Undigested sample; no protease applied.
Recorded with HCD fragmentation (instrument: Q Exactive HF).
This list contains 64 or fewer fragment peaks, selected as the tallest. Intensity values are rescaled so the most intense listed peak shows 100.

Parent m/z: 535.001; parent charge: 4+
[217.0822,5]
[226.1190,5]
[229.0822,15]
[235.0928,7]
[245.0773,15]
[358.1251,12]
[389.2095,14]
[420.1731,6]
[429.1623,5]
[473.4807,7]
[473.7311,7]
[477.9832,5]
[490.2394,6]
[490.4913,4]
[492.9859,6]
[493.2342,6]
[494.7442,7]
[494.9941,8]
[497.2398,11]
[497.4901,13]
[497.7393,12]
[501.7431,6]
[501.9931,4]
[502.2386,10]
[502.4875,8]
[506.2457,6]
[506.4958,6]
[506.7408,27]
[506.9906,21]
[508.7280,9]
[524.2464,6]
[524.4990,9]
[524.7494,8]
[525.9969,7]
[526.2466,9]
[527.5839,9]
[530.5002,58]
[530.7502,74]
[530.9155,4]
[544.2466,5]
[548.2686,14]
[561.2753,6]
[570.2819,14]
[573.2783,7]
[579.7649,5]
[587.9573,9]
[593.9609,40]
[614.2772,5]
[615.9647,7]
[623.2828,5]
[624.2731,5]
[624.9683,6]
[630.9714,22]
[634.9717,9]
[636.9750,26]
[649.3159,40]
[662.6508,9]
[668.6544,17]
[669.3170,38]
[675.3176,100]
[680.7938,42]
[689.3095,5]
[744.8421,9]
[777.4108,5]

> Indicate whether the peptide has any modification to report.
Yes, this peptide carries acetylation on the N-terminus.

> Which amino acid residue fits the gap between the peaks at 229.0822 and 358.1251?
Subtraction gives 129.0429, which matches the residue mass of glutamate (E) (129.0426).

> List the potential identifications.
[Acetyl]-ADEAKMRGDAASDKTKQGTD, probability 99%

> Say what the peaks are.
217.0822 y2-H2O, 229.0822 b2, 235.0928 y2, 245.0773 int(DE), 358.1251 b3, 389.2095 y7^2, 420.1731 y4, 429.1623 b4, 477.9832 y18^4, 490.2394 y9^2, 506.7408 y19^4, 506.9906 y19^4 isotope, 508.7280 b9^2, 527.5839 y15^3, 530.5002 precursor-H2O^4, 530.7502 precursor-NH3^4, 544.2466 b10^2, 548.2686 y5, 561.2753 y11^2, 570.2819 y16^3, 573.2783 b16^3, 579.7649 b11^2, 593.9609 y17^3, 614.2772 b12-H2O^2, 615.9647 b17^3, 623.2828 b12^2, 634.9717 b18^3, 636.9750 y18^3, 649.3159 y6, 668.6544 b19^3, 675.3176 y19^3, 680.7938 b13^2, 744.8421 b14^2, 777.4108 y7